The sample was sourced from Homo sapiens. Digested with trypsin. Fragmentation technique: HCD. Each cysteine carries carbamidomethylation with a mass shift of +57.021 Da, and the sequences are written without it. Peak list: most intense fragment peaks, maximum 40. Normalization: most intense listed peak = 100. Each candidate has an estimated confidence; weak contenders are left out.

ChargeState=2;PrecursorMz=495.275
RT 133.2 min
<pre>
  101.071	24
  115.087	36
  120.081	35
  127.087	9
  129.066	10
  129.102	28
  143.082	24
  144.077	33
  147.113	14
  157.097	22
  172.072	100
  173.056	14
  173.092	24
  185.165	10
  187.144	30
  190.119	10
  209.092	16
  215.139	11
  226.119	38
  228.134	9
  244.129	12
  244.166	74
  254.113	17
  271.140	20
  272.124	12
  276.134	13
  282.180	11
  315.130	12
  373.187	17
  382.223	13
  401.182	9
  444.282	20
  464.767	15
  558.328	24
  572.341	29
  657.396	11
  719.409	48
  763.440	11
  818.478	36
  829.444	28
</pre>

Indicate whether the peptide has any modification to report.
Yes. To be listed: carbamylation on the N-terminus.

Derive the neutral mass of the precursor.
(m/z − 1.00728) × 2 = 988.535 Da.

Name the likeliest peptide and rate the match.
[+43.0058]-QVFQSLPK
Estimated confidence: secure, 99%
Close rivals: nothing close

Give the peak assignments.
101.071 → Q immonium
120.081 → F immonium
129.102 → y1-H2O+
144.077 → a1+
147.113 → y1+
172.072 → b1+
244.166 → y2+
254.113 → b2-NH3+
271.140 → b2+
276.134 → FQ internal
401.182 → b3-NH3+
444.282 → y4+
572.341 → y5+
719.409 → y6+
818.478 → y7+